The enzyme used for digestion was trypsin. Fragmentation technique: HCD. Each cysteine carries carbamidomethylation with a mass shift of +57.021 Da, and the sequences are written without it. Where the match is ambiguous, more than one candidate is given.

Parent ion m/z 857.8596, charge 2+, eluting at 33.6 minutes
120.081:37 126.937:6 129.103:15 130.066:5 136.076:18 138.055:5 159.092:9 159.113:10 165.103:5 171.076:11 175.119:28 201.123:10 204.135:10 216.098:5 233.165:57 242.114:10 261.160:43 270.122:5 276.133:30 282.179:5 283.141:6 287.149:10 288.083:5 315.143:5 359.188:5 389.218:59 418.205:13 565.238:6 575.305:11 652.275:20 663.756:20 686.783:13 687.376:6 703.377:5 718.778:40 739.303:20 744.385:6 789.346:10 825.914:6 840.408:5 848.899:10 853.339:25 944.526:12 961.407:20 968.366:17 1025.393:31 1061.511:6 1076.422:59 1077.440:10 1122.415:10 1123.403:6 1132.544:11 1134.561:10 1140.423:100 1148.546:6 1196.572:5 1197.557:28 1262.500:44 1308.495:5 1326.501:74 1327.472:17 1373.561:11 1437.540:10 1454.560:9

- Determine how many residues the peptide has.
  The peptide is 14 residues long.

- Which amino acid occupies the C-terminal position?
  R, arginine.

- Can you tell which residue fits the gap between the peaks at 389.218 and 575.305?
  The separation is 186.087, consistent with tryptophan (W) at residue mass 186.079.

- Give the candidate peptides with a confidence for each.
  IFQWN[Deamidated]GDNSSM[Oxidation]NER (firm)

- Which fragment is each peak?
  y10 at 1140.42, y11 at 1326.50, y10-CH4SO at 1076.42, b3 at 389.22, a2 at 233.17, y11-CH4SO at 1262.50, b2 at 261.16, y12-H2O^2 at 718.78, F immonium at 120.08, y9 at 1025.39, internal FQ at 276.13, y1 at 175.12, y7 at 853.34, y5 at 652.28, y11^2 at 663.76, y6 at 739.30, y8 at 968.37, y3 at 418.21, b4 at 575.31, internal QW-CO at 287.15, y10-H2O at 1122.42, y12-NH3 at 1437.54, y7-CH4SO at 789.35, y12 at 1454.56, W immonium at 159.09, y4 at 565.24, y10-NH3 at 1123.40, internal N[Deamidated]GD at 288.08, y11-H2O at 1308.50, internal QW at 315.14

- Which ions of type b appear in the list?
  b2, b3 and b4.